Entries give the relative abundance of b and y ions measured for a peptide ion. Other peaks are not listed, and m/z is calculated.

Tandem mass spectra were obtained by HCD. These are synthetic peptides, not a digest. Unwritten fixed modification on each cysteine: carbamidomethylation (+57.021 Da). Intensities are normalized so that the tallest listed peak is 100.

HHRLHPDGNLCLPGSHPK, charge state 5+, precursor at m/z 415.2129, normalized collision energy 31
138.066 : 1 b2 2+,
147.113 : 8 y1,
208.115 : 1 y6 3+,
244.166 : 16 y2,
263.143 : 1 y5 2+,
275.125 : 4 b2,
298.488 : 4 b7 3+,
299.153 : 1 y8 3+,
311.669 : 21 y6 2+,
317.495 : 2 b8 3+,
341.188 : 11 b5 2+,
355.509 : 8 b9 3+,
381.224 : 2 y3,
389.715 : 1 b6 2+,
393.204 : 3 b10 3+,
431.226 : 2 b3,
447.228 : 13 b7 2+,
448.226 : 3 y8 2+,
468.257 : 3 y4,
475.739 : 14 b8 2+,
510.249 : 4 y14 3+,
525.278 : 15 y5,
532.760 : 100 b9 2+,
544.310 : 4 b4,
589.302 : 16 b10 2+,
590.301 : 3 y11 2+,
622.331 : 45 y6,
647.814 : 1 y12 2+,
681.369 : 21 b5

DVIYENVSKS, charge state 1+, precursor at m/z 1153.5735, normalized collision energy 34
215.103 : 50 b2,
234.145 : 14 y2,
321.177 : 24 y3,
328.187 : 100 b3,
420.245 : 13 y4,
491.250 : 34 b4,
534.288 : 30 y5,
620.293 : 31 b5,
663.331 : 13 y6,
734.336 : 19 b6,
826.394 : 19 y7,
833.404 : 27 b7,
920.436 : 3 b8,
939.478 : 5 y8,
1038.547 : 2 y9,
1048.531 : 1 b9

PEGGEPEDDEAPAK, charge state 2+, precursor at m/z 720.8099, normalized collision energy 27
147.113 : 7 y1,
218.150 : 3 y2,
227.103 : 45 b2,
284.124 : 12 b3,
315.203 : 30 y3,
341.146 : 9 b4,
386.240 : 14 y4,
470.188 : 72 b5,
486.219 : 10 y9 2+,
515.282 : 11 y5,
567.241 : 2 b6,
607.762 : 1 y12 2+,
630.309 : 8 y6,
672.284 : 4 y13 2+,
696.284 : 3 b7,
745.336 : 6 y7,
811.310 : 5 b8,
874.379 : 3 y8,
926.337 : 7 b9,
971.432 : 100 y9,
1055.380 : 5 b10,
1100.474 : 4 y10,
1126.417 : 12 b11,
1157.496 : 7 y11,
1214.517 : 49 y12,
1294.507 : 3 b13,
1343.560 : 12 y13